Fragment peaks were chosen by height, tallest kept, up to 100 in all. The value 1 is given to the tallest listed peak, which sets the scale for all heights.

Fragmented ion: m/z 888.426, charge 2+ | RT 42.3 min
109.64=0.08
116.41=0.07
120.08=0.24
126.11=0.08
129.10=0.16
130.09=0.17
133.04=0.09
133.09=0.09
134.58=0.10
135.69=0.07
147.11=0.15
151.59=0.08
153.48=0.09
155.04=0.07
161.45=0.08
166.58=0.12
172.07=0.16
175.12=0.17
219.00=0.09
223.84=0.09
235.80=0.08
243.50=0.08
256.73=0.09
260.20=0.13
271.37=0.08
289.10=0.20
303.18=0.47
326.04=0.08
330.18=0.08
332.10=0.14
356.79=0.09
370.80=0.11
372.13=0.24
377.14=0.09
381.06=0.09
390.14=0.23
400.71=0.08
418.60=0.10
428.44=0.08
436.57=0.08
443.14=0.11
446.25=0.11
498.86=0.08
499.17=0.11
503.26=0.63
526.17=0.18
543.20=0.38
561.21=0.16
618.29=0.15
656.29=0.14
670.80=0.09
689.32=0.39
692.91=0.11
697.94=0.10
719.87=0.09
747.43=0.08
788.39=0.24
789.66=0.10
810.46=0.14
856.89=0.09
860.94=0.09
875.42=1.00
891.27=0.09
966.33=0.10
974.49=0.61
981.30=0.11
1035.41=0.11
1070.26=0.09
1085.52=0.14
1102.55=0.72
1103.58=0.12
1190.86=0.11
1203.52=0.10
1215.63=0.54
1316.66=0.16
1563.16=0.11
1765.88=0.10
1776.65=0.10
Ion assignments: {"175.12": "y1 +R", "303.18": "y2 +Q", "503.26": "y4 +AE", "618.29": "y5 +D", "689.32": "y6 +A", "788.39": "y7 +V", "875.42": "y8 +S", "974.49": "y9 +V", "1102.55": "y10 +Q", "1215.63": "y11 +L", "172.07": "b1 +(carb)-Q", "332.10": "b2 +C(cam)", "561.21": "b4 +QT", "1085.52": "y10-NH3", "443.14": "b3-NH3", "543.20": "b4-H2O", "656.29": "b5-H2O", "289.10": "C(cam)Q internal", "372.13": "C(cam)QT-H2O internal", "390.14": "C(cam)QT internal", "133.04": "immonium C(cam)"}
Possible sequences:
#1 (carb)-QC(cam)QTLQVSVADAEQR: 99%
Theoretical neutral mass: 1774.8268 Da
Share of listed intensity explained: 54%
Bonds covered: 12 of 14
Protein: Keratin, type II cytoskeletal 4 (KRT4, P19013)
Location: 375-389
Species: Homo sapiens
Precursor neutral mass: 1774.837 Da

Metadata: The material is from Homo sapiens. Sample details: clinical group: histologically normal; time: adult; material: esophagus; extract: basic reversed-phase peptide fractionation; method: basic reversed-phase fractionation, LTQ Orbitrap Velos; fraction: 20. The peptides come from proteins digested with trypsin. Method used for fragmentation: HCD.